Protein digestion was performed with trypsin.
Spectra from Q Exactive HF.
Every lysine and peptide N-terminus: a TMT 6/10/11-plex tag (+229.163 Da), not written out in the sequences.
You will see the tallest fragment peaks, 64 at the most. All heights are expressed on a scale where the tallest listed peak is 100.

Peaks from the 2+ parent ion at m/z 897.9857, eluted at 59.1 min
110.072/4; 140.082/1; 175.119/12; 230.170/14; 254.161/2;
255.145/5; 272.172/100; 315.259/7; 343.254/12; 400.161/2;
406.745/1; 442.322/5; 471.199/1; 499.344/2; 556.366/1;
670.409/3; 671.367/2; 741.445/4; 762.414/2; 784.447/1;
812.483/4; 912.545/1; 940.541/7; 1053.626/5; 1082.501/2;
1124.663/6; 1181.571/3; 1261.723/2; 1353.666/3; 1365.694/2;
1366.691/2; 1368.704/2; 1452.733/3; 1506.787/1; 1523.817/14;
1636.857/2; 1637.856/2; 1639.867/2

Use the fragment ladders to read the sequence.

The neutral mass of the precursor (m/z 897.9857, 2+) is 1793.957 Da.

Take water plus a proton (19.018) as the start and read the y series from the C-terminus:
y1 175.119: +156.101 = R
y2 272.172: +97.053 = P
y(n) 1353.666: +1081.494 = unidentified residues
y(n) 1452.733: +99.067 = V
MH+ minus the last y ion: 342.23 = L/I with the terminal +229.16

The b ions, taken from the N-terminus, build up from a proton (1.007):
b1 343.254: +342.247 = L/I with the terminal +229.16
b2 442.322: +99.068 = V
b3 499.344: +57.022 = G
b4 556.366: +57.022 = G
b5 670.409: +114.043 = N
b6 741.445: +71.036 = A
b7 812.483: +71.038 = A
b8 940.541: +128.058 = Q
b9 1053.626: +113.085 = L/I
b10 1124.663: +71.037 = A
b11 1261.723: +137.060 = H
b13 1523.817: +262.094 = a gap that could be D + F, or M + M
The gap from the last b ion to the whole peptide (MH+, less water) is 253.14, which corresponds to a gap that could be P + R

Putting the steps together: LVGGNAAQLAH[262.094 Da]PR. This is not a full sequence. L stands for leucine or isoleucine, which have the same mass.

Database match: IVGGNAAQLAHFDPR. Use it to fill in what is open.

- FD: calculated 262.095, observed 262.094
Calculated mass 1793.974 Da; observed 1793.957 Da.

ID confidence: very strong
Ion assignments: y(2) (272.172), intact tag (230.170), b(13) (1523.817), y(1) (175.119), b(1) (343.254), b(8) (940.541), a(1) (315.259), b(10) (1124.663), b(9) (1053.626), b(2) (442.322), y(2)-NH3 (255.145), b(7) (812.483), imm(H) (110.072), b(6) (741.445), y(14) (1452.733), b(5) (670.409), y(13) (1353.666), y(2)-H2O (254.161), internal-HFD (400.161), b(11) (1261.723), b(13)²⁺ (762.414), b(3) (499.344), internal-AHFD (471.199), b(13)-NH3 (1506.787), a(8) (912.545), b(4) (556.366)